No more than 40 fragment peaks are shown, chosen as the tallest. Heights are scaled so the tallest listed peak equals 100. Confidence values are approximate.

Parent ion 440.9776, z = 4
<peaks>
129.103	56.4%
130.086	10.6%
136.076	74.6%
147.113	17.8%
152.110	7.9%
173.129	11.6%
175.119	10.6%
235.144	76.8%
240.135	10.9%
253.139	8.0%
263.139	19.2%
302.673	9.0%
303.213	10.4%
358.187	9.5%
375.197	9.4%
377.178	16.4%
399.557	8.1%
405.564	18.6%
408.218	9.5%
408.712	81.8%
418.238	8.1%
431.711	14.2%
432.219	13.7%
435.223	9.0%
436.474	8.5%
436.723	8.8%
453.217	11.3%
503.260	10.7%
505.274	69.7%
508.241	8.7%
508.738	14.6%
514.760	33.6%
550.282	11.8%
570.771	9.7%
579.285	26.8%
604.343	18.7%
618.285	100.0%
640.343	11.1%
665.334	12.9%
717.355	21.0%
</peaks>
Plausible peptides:
* GKRPSTTQGDEVSDRK [99%]
Modified residues: none
Intensity explained: 50%
From protein: 25S rRNA (cytosine(2870)-C(5))-methyltransferase (NOP2, P40991)
Location: 34-49
Measured neutral mass: 1759.881 Da
Ions assigned: 147.11 (y1 +K); 303.21 (y2 +R); 152.11 (y2^2); 418.24 (y3 +D); 505.27 (y4 +S); 253.14 (y4^2); 604.34 (y5 +V); 302.67 (y5^2); 453.22 (y8^2 +GDE); 618.29 (y11^2 +TTQ); 514.76 (b10^2); 579.29 (b11^2 +E); 129.10 (y1-H2O); 130.09 (y1-NH3); 358.19 (y6-H2O^2); 508.24 (y9-H2O^2); 508.74 (y9-NH3^2); 570.77 (b11-NH3^2); 436.47 (precursor-H2O^4); 436.72 (precursor-NH3^4)

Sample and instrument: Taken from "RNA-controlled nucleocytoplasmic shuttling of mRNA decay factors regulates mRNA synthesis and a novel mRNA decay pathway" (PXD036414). The specimen is from Saccharomyces cerevisiae. FLAG-tagged Xrn1 interactome affinity purified from yeast, separated by SDS-PAGE, in-gel trypsin digestion, LC-MS/MS on Q Exactive. Recorded for this sample: treatment: anti-FLAG pull-down (bait Xrn1-FLAG); extract: SDS-PAGE in-gel tryptic digest. Proteins were proteolysed with trypsin. The measurements used Q Exactive as the mass spectrometer and HCD for fragmentation.